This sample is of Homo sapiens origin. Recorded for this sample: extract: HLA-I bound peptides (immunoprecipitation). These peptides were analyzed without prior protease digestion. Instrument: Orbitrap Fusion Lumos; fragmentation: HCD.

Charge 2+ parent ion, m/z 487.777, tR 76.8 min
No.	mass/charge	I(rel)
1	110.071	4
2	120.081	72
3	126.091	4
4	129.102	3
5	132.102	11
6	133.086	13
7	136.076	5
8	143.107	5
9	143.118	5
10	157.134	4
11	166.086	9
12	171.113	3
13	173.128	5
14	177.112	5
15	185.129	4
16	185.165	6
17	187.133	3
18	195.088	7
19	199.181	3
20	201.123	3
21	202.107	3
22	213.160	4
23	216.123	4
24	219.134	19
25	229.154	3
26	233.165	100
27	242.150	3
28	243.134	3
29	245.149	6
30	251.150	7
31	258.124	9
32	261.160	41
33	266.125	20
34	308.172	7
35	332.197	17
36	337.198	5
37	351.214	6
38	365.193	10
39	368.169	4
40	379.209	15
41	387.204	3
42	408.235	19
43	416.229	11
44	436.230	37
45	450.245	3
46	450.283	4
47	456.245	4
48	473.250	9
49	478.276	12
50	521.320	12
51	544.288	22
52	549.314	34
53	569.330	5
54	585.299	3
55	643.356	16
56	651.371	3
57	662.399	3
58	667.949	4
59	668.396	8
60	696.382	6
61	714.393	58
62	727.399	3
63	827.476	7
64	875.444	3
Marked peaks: 110.071 = imm. H, 120.081 = imm. F, 143.118 = int(AV-28), 157.134 = int(LA-28), 166.086 = y1, 171.113 = int(AV), 185.129 = int(LA), 195.088 = int(GH), 233.165 = a2, 242.150 = int(AVA), 251.150 = int(HI), 261.160 = b2, 266.125 = int(AGH), 308.172 = int(GHI), 332.197 = b3, 365.193 = int(VAGH), 379.209 = int(AGHI), 416.229 = y3, 473.250 = y4, 544.288 = y5, 643.356 = y6, 696.382 = b7, 714.393 = y7, 827.476 = y8
Candidate: FLAVAGHIF, probability 99%
Modifications: none | Formula: C49H71N11O10 | Bonds covered: 8 of 8 | Protein match: Bcl-2-related ovarian killer protein (BOK, Q9UMX3) | Protein positions: 106-114 | Stretches of unproven order: none